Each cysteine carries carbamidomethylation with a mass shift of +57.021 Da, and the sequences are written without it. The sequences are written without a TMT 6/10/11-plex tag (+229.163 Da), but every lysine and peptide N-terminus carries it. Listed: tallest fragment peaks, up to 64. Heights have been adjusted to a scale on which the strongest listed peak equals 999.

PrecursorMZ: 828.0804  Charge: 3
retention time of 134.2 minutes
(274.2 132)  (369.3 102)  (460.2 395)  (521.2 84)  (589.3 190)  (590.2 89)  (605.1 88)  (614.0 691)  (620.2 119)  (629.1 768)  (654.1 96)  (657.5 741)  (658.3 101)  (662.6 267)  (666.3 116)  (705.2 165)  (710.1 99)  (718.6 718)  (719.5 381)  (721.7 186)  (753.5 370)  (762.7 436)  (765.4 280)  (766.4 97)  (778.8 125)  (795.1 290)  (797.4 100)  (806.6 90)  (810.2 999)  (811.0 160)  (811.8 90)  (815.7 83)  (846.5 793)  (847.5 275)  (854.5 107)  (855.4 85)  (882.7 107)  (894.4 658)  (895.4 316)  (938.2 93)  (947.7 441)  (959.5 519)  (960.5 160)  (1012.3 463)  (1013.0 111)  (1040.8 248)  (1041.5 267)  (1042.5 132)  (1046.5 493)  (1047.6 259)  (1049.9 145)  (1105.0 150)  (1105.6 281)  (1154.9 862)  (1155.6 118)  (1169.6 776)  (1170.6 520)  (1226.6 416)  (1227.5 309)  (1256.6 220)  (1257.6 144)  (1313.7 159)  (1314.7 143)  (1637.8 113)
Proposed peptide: FCEVEFQGPLSIQEEWVR (99%)
PTMs: only the fixed ones
Elemental formula: C110[13C]4H169N26[15N]O33S
Share of listed intensity explained: 83%
Protein match: Protein Wiz (WIZ, O95785)
Organism: Homo sapiens
Precursor neutral mass: 2481.219 Da
Stretches of unproven order: F1-E3, Q13-E14
Fragment matches: 274.2 (y2), 460.2 (y3), 589.3 (y4), 846.5 (y6), 959.5 (y7), 1046.5 (y8), 1256.6 (y10), 629.1 (y10++), 1313.7 (y11), 657.5 (y11++), 721.7 (y12++), 795.1 (y13++), 666.3 (b3), 765.4 (b4), 894.4 (b5), 1041.5 (b6), 1169.6 (b7), 1226.6 (b8), 614.0 (b8++), 662.6 (b9++), 762.7 (b11++), 947.7 (b14++), 1012.3 (b15++), 1105.0 (b16++), 1154.9 (b17++), 710.1 (b10-H2O++), 753.5 (b11-H2O++), 810.2 (b12-H2O++), 718.6 (b10++ or y5), 590.2 (y4 isotope), 766.4 (b4 isotope), 847.5 (y6 isotope), 895.4 (b5 isotope), 960.5 (y7 isotope), 1042.5 (b6 isotope), 1047.6 (y8 isotope), 1170.6 (b7 isotope), 1227.5 (b8 isotope), 1257.6 (y10 isotope), 1314.7 (y11 isotope)

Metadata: Species sampled: Homo sapiens. Recorded for this sample: fraction: 5. The proteins underwent trypsin digestion. MS instrument: Orbitrap Fusion Lumos | fragmentation: CID. Fragment m/z values are accurate only to about 0.5.